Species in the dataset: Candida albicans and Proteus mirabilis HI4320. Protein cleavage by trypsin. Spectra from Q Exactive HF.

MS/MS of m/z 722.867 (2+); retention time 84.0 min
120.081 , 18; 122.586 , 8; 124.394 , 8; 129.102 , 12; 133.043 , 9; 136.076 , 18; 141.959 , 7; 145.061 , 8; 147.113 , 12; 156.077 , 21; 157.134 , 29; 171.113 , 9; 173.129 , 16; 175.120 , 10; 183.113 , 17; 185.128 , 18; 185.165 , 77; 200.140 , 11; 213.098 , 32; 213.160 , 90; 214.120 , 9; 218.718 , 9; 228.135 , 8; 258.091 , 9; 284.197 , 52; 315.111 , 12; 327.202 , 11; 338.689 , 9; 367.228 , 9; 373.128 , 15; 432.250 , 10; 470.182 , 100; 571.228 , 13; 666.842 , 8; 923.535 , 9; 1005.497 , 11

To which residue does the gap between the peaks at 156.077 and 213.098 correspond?
Taking the difference yields 57.021, in agreement with glycine (G), residue mass 57.021.

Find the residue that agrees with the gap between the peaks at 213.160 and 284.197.
The spacing comes out at 71.037. That corresponds to alanine (A), residue mass 71.037.

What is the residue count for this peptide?
The peptide has 13 residues.

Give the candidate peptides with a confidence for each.
1. LVAITVNYTPC(cam)GH: high

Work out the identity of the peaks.
- imm. C(cam), 133.04
- imm. Y, 136.08
- y1, 156.08
- internal AI-CO, 157.13
- internal VA, 171.11
- internal AI, 185.13
- a2, 185.17
- y2, 213.10
- b2, 213.16
- internal VN, 214.12
- internal PC(cam), 258.09
- b3, 284.20
- internal PC(cam)G, 315.11
- y3, 373.13
- y4, 470.18
- y5, 571.23

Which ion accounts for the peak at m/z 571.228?
mz=571.228; ion=y5; description=the last 5 residues (TPCGH), charge 1+

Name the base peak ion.
m/z 470.182 represents y4, namely the last 4 residues (PCGH), charge 1+.

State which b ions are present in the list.
b2 and b3.